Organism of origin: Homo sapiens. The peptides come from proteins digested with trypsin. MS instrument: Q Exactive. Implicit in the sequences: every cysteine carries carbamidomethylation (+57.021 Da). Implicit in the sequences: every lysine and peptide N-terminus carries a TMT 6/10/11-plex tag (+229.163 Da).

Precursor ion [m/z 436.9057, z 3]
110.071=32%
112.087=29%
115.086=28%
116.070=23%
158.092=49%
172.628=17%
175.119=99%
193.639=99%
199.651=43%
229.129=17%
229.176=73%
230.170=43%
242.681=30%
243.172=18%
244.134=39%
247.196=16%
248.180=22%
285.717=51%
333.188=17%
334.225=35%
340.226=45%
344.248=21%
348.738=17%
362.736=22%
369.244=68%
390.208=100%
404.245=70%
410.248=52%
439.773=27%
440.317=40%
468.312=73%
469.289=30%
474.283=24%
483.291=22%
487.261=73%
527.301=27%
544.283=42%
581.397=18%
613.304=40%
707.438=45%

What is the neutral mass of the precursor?
Neutral mass = 3 × (m/z − 1.00728) = 1307.695 Da.

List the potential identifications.
* RVLS(ph)GPGSAR [confident]

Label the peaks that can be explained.
y(4) 390.208, b(1)++ 193.639, y(1) 175.119, y(5) 487.261, b(2)-NH3 468.312, precursor-H3PO4+++ 404.245, y(1)-NH3 158.092, whole tag 230.170, y(6) 544.283, y(7)-H3PO4 613.304, y(5)++ 244.134, b(4)-H3PO4++ 334.225, R-NH3 immonium 112.087, b(7)-H3PO4++ 439.773, b(8)-H3PO4++ 483.291, b(5)-H3PO4++ 362.736, b(2)++ 243.172, b(3)-NH3 581.397, y(3) 333.188, y(2)-NH3 229.129